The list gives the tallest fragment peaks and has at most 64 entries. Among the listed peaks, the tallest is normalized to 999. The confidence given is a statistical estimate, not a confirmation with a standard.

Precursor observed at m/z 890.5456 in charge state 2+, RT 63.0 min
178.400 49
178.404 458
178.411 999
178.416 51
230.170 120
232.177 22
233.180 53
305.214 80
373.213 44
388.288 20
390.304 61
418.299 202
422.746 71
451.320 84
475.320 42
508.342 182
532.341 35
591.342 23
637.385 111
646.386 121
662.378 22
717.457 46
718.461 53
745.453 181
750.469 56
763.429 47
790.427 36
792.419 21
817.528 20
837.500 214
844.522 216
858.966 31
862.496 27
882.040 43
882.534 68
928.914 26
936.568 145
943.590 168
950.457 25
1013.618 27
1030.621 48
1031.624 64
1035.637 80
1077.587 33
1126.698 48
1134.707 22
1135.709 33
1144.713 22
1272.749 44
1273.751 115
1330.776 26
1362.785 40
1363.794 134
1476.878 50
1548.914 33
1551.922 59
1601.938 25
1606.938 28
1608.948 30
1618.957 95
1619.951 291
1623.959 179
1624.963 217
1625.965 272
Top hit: [+304.2071]-LGGNVVVSLEGK[+304.2071]
Est. probability: 0.99
Modifications: a TMTpro tag on the N-terminus and a TMTpro tag on K12
Chemical formula: C67[13C]14H140N16[15N]4O23
Theoretical neutral mass: 1779.0751 Da
Share of listed intensity explained: 35%
Bonds covered: 11 of 11
Species: Homo sapiens
Observed mass: 1779.077 Da
Fragment assignments:
b6 844.522
y5 837.500
b1 418.299
y2 508.342
b5 745.453
b7 943.590
y6 936.568
b4 646.386
y3 637.385
y1 451.320
y7 1035.637
intact tag 305.214
a1 390.304
y4 750.469
b8 1030.621
a5 717.457
b10 1272.749
parent-17^2 882.040
b2 475.320
y11 1362.785
b3 532.341
y8 1134.707

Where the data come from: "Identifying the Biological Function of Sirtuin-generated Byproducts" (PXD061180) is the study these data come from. Biological source: Homo sapiens. The sample: strain: HCT116; material: cell lysate; extract: soluble fraction after 48-58 °C heat gradient; multiplexed treatments: water control, O-acetyl-ADP-ribose, ADP-ribose, nicotinamide, NAD, AMP (1 mM each). Proteins were cut into peptides with trypsin. How were the spectra acquired? On Orbitrap Fusion Lumos, using HCD.